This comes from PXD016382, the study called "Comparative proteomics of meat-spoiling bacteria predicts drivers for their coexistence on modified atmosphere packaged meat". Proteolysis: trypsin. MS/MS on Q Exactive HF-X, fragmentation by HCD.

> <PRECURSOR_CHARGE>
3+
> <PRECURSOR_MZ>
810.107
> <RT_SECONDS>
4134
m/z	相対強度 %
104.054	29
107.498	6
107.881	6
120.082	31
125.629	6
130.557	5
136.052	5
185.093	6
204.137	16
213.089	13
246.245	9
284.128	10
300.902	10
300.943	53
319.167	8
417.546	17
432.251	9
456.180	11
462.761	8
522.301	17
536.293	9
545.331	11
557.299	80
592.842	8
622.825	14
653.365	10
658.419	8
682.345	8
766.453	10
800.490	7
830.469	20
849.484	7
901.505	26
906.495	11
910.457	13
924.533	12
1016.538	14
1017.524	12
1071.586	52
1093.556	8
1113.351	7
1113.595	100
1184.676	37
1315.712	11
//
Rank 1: TTLSHLLTGFLMPDAGDILLDGK
Confidence in the match: confident
Formula: C109H178N26O34S
Calculated mass: 2427.2719 Da
Protein match: ABC transporter ATP-binding protein (KII88_08365, A0AB35G127)
Position in protein: 339-361
Organism: Leuconostoc gelidum
Precursor neutral mass: 2427.299 Da
Fragment ions:
  104.054 Imm-M
  120.082 Imm-F
  185.093 b2-H2O
  204.137 y2
  213.089 PD internal
  284.128 PDA internal
  319.167 y3
  432.251 y4
  462.761 b9^2
  536.293 b10^2
  545.331 y5
  557.299 y11^2
  592.842 b11^2
  622.825 y12^2
  653.365 b6
  658.419 y6
  766.453 b7
  830.469 y8
  849.484 b8-H2O
  901.505 y9
  906.495 b9-H2O
  924.533 b9
  1016.538 y10
  1071.586 b10
  1113.595 y11
  1184.676 b11
  1315.712 b12